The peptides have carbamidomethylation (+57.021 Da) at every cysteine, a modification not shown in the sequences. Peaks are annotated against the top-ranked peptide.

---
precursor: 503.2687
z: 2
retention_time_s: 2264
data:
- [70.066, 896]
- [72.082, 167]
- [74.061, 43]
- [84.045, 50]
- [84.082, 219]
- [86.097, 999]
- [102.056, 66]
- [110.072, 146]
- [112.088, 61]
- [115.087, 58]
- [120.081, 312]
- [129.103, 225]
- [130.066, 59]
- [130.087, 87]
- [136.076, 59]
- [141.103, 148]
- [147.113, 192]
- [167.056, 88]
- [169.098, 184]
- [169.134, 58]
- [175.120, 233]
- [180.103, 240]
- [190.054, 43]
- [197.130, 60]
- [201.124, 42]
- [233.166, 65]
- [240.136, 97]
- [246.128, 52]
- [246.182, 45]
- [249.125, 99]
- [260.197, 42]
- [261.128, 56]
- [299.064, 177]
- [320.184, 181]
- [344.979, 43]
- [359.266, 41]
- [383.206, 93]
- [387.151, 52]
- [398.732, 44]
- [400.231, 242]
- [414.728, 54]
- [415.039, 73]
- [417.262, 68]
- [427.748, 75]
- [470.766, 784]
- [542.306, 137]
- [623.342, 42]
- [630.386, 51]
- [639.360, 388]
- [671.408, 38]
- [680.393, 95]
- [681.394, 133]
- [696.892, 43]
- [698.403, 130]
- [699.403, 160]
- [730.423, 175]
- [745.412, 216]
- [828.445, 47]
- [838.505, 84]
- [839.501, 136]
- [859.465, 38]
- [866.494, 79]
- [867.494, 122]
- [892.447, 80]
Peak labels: 86.097 -> immonium L/I, 129.103 -> y_1-18, 84.082 -> immonium K-17, 745.412 -> y_7, 147.113 -> y_1, 72.082 -> immonium V, 130.087 -> y_1-17, 892.447 -> y_8, 102.056 -> immonium E, 197.130 -> b_2-64, 261.128 -> b_2, 387.151 -> internal DAAE, 630.386 -> y_6, 84.045 -> immonium E-18, 828.445 -> y_8-64, 246.182 -> y_2, 359.266 -> y_3
Putative IDs:
- LM[Oxidation]DAAELVK | 0.99
Modified residues: oxidation on M2 | Formula: C43H76N10O15S | Theoretical neutral mass: 1004.5212 Da | Mass error: +1.6 ppm | Explained intensity: 28% | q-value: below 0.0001 | Taxon: Homo sapiens | Observed mass: 1004.523 Da | Stretches of unproven order: A4-E6
Probably mixed in: LFRPPSPAPAAPGAR [z=3] - 175.120 -> y_1, 400.231 -> y_4, 417.262 -> b_3, 542.306 -> y_6, 639.360 -> y_7, 698.403 -> b_6, 866.494 -> b_8

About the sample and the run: The sample is from Homo sapiens. The study asks how tyrosine phosphorylation of RIPK1 regulates TNF-induced cell death and inflammation. For the proteomics part, Flag-tagged human RIPK1 was overexpressed in HEK293T cells and immunoprecipitated to identify associated proteins, including candidate kinases, by LC-MS/MS of excised gel bands. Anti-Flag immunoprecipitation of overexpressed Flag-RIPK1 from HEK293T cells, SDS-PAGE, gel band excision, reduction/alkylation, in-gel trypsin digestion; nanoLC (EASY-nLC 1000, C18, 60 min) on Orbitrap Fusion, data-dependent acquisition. Experimental condition: strain: HEK293T; material: cells; genotype: overexpression of Flag-tagged human RIPK1; treatment: anti-Flag pull-down of Flag-RIPK1; extract: anti-Flag immunoprecipitate, in-gel tryptic digest. Protein cleavage by trypsin. MS instrument: Orbitrap Fusion | fragmentation: HCD.